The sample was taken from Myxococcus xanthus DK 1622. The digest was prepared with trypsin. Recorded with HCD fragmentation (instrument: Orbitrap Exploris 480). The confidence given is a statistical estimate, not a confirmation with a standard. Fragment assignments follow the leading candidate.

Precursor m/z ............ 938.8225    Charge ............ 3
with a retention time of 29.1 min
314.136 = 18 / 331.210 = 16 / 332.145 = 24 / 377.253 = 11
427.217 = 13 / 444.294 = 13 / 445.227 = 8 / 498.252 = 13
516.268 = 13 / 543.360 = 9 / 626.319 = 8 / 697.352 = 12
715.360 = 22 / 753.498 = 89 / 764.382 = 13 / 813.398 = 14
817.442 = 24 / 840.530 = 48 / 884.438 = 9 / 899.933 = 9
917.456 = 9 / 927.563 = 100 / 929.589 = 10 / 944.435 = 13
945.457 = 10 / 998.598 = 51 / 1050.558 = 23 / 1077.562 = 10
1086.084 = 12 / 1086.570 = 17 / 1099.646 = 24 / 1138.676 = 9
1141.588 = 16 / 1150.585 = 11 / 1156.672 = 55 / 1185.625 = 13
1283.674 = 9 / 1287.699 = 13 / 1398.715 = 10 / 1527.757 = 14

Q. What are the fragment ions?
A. b3-H2O 314.136, y3 331.210, b3 332.145, y7^2 377.253, b4-H2O 427.217, y4 444.294, b4 445.227, b5-H2O 498.252, b5 516.268, y5 543.360, b6-H2O 626.319, b7-H2O 697.352, b7 715.360, y7 753.498, b14^2 764.382, y8 840.530, b17-H2O^2 899.933, y9 927.563, y10 998.598, y20^2 1050.558, y21-NH3^2 1077.562, y21^2 1086.084, y11 1099.646, y12-H2O 1138.676, y22-NH3^2 1141.588, y12 1156.672, y23^2 1185.625, b12 1283.674, y13 1287.699, b13 1398.715, b14 1527.757

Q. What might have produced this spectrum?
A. TETLAQAPLKTEDEMGTASSPIVLGVR
ID confidence: 99%

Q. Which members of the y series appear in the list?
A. y3, y4, y5, y7, y8, y9, y10, y11, y12, y13, y20, y21 and y23.

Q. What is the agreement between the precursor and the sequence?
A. The calculated m/z is 938.8233, so the error is -0.9 ppm.

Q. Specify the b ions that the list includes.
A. b3, b4, b5, b7, b12, b13 and b14.